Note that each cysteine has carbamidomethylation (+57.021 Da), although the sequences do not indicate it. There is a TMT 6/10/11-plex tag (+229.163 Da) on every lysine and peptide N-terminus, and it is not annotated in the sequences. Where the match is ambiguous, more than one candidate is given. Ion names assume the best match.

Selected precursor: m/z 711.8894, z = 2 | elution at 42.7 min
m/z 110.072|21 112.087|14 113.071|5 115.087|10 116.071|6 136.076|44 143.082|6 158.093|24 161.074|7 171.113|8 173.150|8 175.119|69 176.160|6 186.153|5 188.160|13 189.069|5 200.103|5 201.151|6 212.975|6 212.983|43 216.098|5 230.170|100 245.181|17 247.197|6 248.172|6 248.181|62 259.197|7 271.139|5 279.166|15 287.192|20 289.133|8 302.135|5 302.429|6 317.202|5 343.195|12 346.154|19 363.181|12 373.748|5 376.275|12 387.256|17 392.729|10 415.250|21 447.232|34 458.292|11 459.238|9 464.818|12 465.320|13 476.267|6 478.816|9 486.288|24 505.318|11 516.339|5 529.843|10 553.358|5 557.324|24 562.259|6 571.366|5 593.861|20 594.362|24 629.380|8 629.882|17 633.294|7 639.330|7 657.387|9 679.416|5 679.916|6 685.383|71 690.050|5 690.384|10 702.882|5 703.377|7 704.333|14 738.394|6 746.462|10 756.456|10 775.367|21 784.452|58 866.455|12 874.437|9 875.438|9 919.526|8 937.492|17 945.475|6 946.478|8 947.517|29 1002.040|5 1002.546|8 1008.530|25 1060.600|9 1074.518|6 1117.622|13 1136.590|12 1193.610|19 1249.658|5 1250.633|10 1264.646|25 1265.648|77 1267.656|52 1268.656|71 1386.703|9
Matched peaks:
y1+ +R: 175.119
y3+ +GM: 363.181
y4+ +I: 476.267
y5+ +Y: 639.330
y6+ +V: 738.394
y7+ +Q: 866.455
y8+ +A: 937.492
y9+ +A: 1008.530
y10+ +Q: 1136.590
b1+ +G: 287.192
b2+ +Q: 415.250
b3+ +A: 486.288
b4+ +A: 557.324
b5+ +Q: 685.383
b6+ +V: 784.452
b7+ +Y: 947.517
b8+ +I: 1060.600
b9+ +G: 1117.622
y1-NH3+: 158.093
y2-NH3+: 289.133
y3-NH3+: 346.154
y4-NH3+: 459.238
a1+: 259.197
a2+: 387.256
a3+: 458.292
a5+: 657.387
a6+: 756.456
a7+: 919.526
precursor-H2O++: 702.882
precursor-NH3++: 703.377
int. QAA: 271.139
immonium R-NH3: 112.087
immonium Y: 136.076
whole tag: 230.170
Possible peptides:
* GQAAQVYIGMR 99%
Modifications: only the fixed ones; Elemental formula: C59[13C]4H104N17[15N]O17S; Monoisotopic mass: 1421.7652 Da; Precursor mass error: -0.7 ppm; Protein's organism: Synechococcus elongatus; Precursor neutral mass: 1421.764 Da

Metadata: The sample analysed here came from Synechococcus elongatus PCC 7942 = FACHB-805. Conditions of this sample: strain: PCC 7942; method: TMT labelling, nanoLC-MS/MS Q Exactive HF-X, HCD DDA; mixed conditions: uninduced, 2 h induced, 4 h induced degron system (3 replicates each). Enzyme used for proteolysis: trypsin.